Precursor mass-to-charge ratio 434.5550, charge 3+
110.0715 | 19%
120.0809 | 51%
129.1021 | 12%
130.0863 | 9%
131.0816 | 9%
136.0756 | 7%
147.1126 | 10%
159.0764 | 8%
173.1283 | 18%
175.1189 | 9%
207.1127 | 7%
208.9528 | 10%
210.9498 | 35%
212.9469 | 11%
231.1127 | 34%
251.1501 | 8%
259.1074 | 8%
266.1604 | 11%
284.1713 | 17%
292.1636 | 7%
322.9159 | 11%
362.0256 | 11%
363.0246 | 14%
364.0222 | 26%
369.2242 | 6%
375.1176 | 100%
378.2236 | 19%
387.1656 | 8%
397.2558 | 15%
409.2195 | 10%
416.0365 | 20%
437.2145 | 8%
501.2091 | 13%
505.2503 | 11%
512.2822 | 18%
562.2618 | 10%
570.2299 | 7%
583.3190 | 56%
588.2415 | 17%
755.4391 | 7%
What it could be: {"QFQDSIADLHK": 0.99}
Mods: none; Elemental formula: C57H88N16O19; Theoretical neutral mass: 1300.6412 Da; Mass error: +1.5 ppm; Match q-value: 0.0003; From protein: Nucleolar protein 56 (A0A0F7SEX7); Neutral mass: 1300.643 Da; Order not shown by the fragments: Q1-I6
Fragment assignments:
mz,ion
147.1126,y1
284.1713,y2
397.2558,y3
512.2822,y4
583.3190,y5
292.1636,y5 2+
129.1021,y1-H2O
130.0863,y1-NH3
266.1604,y2-H2O
505.2503,y9-NH3 2+
259.1074,b2-NH3
387.1656,b3-NH3
501.2091,b4-H2O
588.2415,b5-H2O
437.2145,int(ADLH)
110.0715,imm H
120.0809,imm F

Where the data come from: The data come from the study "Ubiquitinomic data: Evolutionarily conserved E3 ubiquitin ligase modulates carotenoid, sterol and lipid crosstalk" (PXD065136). The sample comes from Phaffia rhodozyma. Experimental condition: strain: CBS 6938; material: cells; time: 12 h culture; extract: K-ε-GG ubiquitin remnant peptide enrichment. Peptides were produced with trypsin as the protease. The instrument was Q Exactive HF-X, and the fragmentation method was HCD.